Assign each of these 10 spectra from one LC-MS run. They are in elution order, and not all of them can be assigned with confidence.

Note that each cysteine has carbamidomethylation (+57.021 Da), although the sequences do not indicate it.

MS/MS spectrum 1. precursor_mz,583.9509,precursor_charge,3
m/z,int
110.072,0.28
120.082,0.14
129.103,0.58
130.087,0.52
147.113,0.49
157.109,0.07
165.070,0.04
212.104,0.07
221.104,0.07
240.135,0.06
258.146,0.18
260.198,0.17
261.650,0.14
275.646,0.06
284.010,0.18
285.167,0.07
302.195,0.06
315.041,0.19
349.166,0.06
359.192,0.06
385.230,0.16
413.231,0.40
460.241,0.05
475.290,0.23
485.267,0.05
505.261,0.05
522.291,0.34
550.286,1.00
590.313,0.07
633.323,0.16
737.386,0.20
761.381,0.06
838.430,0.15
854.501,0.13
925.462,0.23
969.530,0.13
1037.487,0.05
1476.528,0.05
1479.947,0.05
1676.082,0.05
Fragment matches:
imm H 110.072
imm F 120.082
y1-H2O+ 129.103
y1-NH3+ 130.087
y1+ 147.113
y2+ 260.198
b4++ 275.646
b2+ 285.167
b5++ 349.166
a3+ 385.230
b3+ 413.231
y4+ 475.290
a4+ 522.291
b4+ 550.286
y5+ 590.313
b5-CH4SO+ 633.323
y6+ 737.386
b6-CH4SO+ 761.381
y7+ 838.430
y8+ 925.462
Match: RQQHM[+15.9949]QSTFDNTIK, probability 99%
Mods: oxidation on M5

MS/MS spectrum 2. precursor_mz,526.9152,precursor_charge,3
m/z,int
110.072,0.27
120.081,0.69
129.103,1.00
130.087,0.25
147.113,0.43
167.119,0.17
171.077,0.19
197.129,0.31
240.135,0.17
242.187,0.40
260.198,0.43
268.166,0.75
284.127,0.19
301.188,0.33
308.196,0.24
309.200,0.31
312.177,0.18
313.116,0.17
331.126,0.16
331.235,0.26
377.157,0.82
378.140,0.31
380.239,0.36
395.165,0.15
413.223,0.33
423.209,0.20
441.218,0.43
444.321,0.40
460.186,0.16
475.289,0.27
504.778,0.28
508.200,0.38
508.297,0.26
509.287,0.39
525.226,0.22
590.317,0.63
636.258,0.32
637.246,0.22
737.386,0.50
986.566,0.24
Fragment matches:
imm H 110.072
imm F 120.081
y1-H2O+ 129.103
y1-NH3+ 130.087
y1+ 147.113
y2-H2O+ 242.187
y2+ 260.198
int. DNT-H2O 313.116
int. DNT 331.126
b3-H2O+ 377.157
b3-NH3+ 378.140
b3+ 395.165
y4+ 475.289
b4-H2O+ 508.200
y5+ 590.317
b5-H2O+ 636.258
b5-NH3+ 637.246
y6+ 737.386
Match: QQ[+0.9840]HMQSTFDNTIK, probability 45%; alternatively Q[+0.9840]QHMQSTFDNTIK, probability 40%; alternatively QQHMQ[+0.9840]STFDNTIK, probability 10%

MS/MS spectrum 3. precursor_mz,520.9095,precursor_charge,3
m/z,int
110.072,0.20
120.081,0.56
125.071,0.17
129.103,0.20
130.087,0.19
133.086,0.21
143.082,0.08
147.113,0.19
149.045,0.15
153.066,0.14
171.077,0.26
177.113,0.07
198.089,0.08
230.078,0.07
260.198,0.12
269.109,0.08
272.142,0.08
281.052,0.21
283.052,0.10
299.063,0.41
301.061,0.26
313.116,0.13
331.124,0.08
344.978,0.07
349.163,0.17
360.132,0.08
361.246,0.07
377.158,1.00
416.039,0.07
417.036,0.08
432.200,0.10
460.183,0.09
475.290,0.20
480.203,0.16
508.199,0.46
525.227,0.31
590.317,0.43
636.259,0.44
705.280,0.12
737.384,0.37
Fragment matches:
imm H 110.072
imm F 120.081
y1-H2O+ 129.103
y1-NH3+ 130.087
y1+ 147.113
int. DN 230.078
y2+ 260.198
int. HM 269.109
int. DNT-H2O 313.116
int. DNT 331.124
a3+ 349.163
b3-NH3+ 360.132
y3+ 361.246
b3+ 377.158
y4+ 475.290
a4+ 480.203
b4+ 508.199
int. QHMQ 525.227
y5+ 590.317
b5+ 636.259
b6-H2O+ 705.280
y6+ 737.384
Match: [-17.0265]-QQHMQSTFDNTIK, probability 99%
Mods: cyclisation to pyroglutamate on the N-terminus

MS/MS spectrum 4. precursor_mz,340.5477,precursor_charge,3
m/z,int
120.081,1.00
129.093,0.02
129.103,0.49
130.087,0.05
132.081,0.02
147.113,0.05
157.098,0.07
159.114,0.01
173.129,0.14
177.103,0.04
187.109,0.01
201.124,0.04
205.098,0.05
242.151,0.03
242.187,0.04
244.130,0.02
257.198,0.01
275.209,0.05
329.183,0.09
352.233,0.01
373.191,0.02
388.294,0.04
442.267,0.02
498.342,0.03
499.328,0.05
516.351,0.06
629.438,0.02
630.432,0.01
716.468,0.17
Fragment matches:
imm F 120.081
y1-H2O+ 129.103
y1-NH3+ 130.087
y1+ 147.113
int. GV 157.098
int. VS-CO 159.114
int. SI-CO 173.129
a2+ 177.103
int. VS 187.109
int. SI 201.124
b2+ 205.098
int. IQ 242.151
int. LK 242.187
int. GVS 244.130
y2-H2O+ 257.198
y2+ 275.209
int. SIQ 329.183
b4-H2O+ 373.191
y3+ 388.294
int. SIQL 442.267
y4-H2O+ 498.342
y4-NH3+ 499.328
y4+ 516.351
y5+ 629.438
y6+ 716.468
Match: FGVSIQLKK, probability 99%
Mods: none

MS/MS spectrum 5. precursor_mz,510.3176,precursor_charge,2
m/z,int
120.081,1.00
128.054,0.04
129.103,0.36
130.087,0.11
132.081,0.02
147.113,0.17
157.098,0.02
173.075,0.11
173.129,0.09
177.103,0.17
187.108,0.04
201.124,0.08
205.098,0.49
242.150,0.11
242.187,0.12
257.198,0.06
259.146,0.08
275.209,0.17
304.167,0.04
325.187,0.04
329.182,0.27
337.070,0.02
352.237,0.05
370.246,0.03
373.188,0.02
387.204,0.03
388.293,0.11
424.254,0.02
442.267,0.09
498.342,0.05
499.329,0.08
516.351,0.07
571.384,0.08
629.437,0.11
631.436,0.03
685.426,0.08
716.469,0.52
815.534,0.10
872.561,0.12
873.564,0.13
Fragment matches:
imm F 120.081
y1-H2O+ 129.103
y1-NH3+ 130.087
y1+ 147.113
int. GV 157.098
int. SI-CO 173.129
a2+ 177.103
int. VS 187.108
int. SI 201.124
b2+ 205.098
int. IQ 242.150
int. LK 242.187
y2-H2O+ 257.198
y2+ 275.209
b3+ 304.167
int. SIQ 329.182
int. QLK 370.246
b4-H2O+ 373.188
y3+ 388.293
int. SIQL 442.267
y4-H2O+ 498.342
y4-NH3+ 499.329
y4+ 516.351
y5+ 629.437
y6+ 716.469
y7+ 815.534
y8+ 872.561
y8+ isotope 873.564
Match: FGVSIQLKK, probability 99%
Mods: none

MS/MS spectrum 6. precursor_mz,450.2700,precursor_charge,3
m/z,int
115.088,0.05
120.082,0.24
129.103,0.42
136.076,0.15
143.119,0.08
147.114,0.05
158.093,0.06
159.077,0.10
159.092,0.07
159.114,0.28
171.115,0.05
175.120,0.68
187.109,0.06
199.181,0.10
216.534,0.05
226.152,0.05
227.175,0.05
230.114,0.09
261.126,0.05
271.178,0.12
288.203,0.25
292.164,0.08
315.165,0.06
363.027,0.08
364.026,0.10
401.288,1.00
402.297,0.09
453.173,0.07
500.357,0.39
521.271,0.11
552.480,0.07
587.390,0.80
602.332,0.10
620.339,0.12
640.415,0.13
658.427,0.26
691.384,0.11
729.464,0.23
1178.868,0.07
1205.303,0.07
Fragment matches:
imm Y 136.076
int. AV-CO 143.119
y1-NH3+ 158.093
int. SA 159.077
int. SV-CO 159.114
int. AV 171.115
y1+ 175.120
int. SV 187.109
int. IL-CO 199.181
int. IL 227.175
int. SAA 230.114
y2-NH3+ 271.178
y2+ 288.203
b2+ 292.164
y3+ 401.288
y4+ 500.357
b5+ 521.271
y5+ 587.390
b6-H2O+ 602.332
b6+ 620.339
y6-H2O+ 640.415
y6+ 658.427
b7+ 691.384
y7+ 729.464
Match: YKSAAVAASVILR, probability 95%
Mods: none

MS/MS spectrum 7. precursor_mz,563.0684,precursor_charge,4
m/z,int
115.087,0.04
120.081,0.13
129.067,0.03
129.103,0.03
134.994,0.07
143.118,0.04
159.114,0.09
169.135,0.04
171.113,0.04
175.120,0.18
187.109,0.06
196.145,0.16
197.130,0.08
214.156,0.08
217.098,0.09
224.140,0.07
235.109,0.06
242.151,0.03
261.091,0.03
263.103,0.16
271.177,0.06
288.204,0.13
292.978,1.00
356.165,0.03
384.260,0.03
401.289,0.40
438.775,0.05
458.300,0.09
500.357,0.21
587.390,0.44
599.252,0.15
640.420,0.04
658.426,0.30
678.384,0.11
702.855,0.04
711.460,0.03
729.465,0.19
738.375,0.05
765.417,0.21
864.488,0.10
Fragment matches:
int. AV-CO 143.118
int. SV-CO 159.114
int. AV 171.113
y1+ 175.120
int. SV 187.109
a2+ 214.156
b2-H2O+ 224.140
b2+ 242.151
int. ME 261.091
y2-NH3+ 271.177
y2+ 288.204
b3-NH3+ 356.165
y3-NH3+ 384.260
y3+ 401.289
y4+ 500.357
y5+ 587.390
b5-H2O+ 599.252
y6-H2O+ 640.420
y6+ 658.426
b12-NH3++ 702.855
y7-H2O+ 711.460
y7+ 729.465
Match: QIMEDKRYKSAAVAASVILR, probability 90%
Mods: none

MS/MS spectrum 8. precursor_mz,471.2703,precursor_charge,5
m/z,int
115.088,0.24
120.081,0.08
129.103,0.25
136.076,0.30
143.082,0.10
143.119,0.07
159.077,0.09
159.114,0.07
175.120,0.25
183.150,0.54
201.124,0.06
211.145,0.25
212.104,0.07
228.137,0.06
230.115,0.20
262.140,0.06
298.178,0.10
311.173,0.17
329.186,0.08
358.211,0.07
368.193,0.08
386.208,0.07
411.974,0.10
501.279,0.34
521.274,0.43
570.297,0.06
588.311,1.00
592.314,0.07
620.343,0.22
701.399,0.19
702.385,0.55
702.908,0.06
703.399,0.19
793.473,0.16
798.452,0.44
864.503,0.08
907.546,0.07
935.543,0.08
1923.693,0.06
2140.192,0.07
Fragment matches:
int. AA-CO 115.088
imm Y 136.076
int. AA 143.082
int. SA 159.077
y1+ 175.120
int. PL-CO 183.150
int. LS 201.124
int. PL 211.145
int. TQ-H2O 212.104
int. TQ 230.115
int. PLS 298.178
int. SAAV 329.186
int. KSAA 358.211
y4+ 501.279
b5+ 521.274
y5-H2O+ 570.297
y5+ 588.311
b6+ 620.343
y6+ 701.399
y12++ 702.908
y7+ 798.452
Match: YKSAAVAASVILRSHPLSPTQR, probability 90%
Mods: none

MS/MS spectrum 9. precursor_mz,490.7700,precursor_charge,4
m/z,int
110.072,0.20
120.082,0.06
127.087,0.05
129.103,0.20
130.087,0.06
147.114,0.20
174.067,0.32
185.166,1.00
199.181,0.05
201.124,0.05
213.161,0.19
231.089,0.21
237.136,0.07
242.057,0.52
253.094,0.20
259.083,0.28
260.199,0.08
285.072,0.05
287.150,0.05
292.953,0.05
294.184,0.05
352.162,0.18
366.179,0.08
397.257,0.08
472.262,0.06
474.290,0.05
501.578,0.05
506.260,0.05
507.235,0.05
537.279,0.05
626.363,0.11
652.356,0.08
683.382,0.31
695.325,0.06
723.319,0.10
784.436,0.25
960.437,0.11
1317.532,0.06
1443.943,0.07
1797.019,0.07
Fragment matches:
imm H 110.072
y1-H2O+ 129.103
y1-NH3+ 130.087
y1+ 147.114
a2+ 185.166
b2+ 213.161
int. DH 253.094
y2+ 260.199
int. IDH 366.179
y3+ 397.257
y6+ 626.363
y7+ 683.382
y8+ 784.436
Match: LVGWIDHILQ[+0.9840]TGGATHLK, probability 65%; alternatively LVGWIDHILQTGGATHLK picked at isotope +1, probability 25%

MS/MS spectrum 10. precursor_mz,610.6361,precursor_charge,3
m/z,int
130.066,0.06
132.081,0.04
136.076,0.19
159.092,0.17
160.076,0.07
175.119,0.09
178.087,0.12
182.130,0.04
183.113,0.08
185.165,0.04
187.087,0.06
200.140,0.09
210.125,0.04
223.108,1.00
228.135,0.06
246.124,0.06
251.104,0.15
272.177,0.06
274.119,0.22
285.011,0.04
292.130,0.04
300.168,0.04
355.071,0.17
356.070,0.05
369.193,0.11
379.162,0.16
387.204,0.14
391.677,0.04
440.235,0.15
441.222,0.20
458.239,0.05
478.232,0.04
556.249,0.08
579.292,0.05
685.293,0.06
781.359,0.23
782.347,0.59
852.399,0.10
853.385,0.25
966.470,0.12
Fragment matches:
imm Y 136.076
imm W 159.092
y1+ 175.119
int. QV-CO 200.140
a2+ 223.108
int. QV 228.135
int. SW-CO 246.124
b2+ 251.104
int. SW 274.119
int. YQ 292.130
int. ISW-H2O 369.193
b3+ 379.162
int. ISW 387.204
y6++ 391.677
y3+ 441.222
int. SWLA 458.239
b4+ 478.232
y4+ 556.249
y5+ 685.293
y6+ 782.347
y7+ 853.385
y8+ 966.470
Match: SYQVISWLAPEDHQ[+0.9840]R, probability 99%
Mods: deamidation on Q14

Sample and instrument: The biological source of the sample is Homo sapiens. Protein cleavage by trypsin. The peptide ions were fragmented by HCD.